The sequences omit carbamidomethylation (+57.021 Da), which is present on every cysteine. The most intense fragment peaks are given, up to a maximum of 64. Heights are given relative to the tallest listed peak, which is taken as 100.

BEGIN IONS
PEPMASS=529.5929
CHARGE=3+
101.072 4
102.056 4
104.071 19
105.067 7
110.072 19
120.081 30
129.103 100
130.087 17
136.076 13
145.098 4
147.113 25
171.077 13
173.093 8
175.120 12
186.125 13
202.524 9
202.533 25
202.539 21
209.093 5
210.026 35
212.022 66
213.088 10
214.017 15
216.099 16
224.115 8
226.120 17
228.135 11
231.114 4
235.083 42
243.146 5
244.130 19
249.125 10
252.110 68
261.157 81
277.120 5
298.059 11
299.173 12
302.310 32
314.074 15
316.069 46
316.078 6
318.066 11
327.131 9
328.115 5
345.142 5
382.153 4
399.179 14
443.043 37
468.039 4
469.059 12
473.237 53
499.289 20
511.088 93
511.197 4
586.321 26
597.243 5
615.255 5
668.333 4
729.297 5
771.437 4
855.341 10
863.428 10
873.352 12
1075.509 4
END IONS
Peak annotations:
147.113 → y1 +K
261.157 → y2 +N
473.237 → y4 +PD
586.321 → y5 +L
771.437 → y7 +GK
668.333 → y12++
252.110 → b2 +NH
399.179 → b3 +F
615.255 → b5 +ES
729.297 → b6 +N
873.352 → b8 +SG
129.103 → y1-H2O
130.087 → y1-NH3
243.146 → y2-H2O
244.130 → y2-NH3
235.083 → b2-NH3
382.153 → b3-NH3
511.197 → b4-NH3
597.243 → b5-H2O
855.341 → b8-H2O
224.115 → a2
327.131 → int(PDN)
102.056 → imm. E
110.072 → imm. H
120.081 → imm. F
Rank 1: NHFESNSGKLPDNK
Certainty: 99%
Formula: C67H103N21O24
Theoretical neutral mass: 1585.7485 Da
Matched intensity: 46%
Bond coverage: 10 of 13
Source protein: Leucine--tRNA ligase, cytoplasmic (LARS1, A0A3S5ZPT9)
Observed mass: 1585.757 Da
Order not shown by the fragments: N1-H2, E4-S5, P11-D12

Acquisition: Taxon: Bos taurus. The study tests whether a physiologically relevant residual level of MEHP (20 nM) during in vitro maturation of bovine oocytes alters the oocytes and the blastocysts derived from them. The oocytes were matured with or without MEHP for 22 h, and a feasibility proteomic comparison was made on pools of 200 mature oocytes per group (control and MEHP). Proteins were proteolysed with trypsin. Tandem mass spectra were obtained on Q Exactive.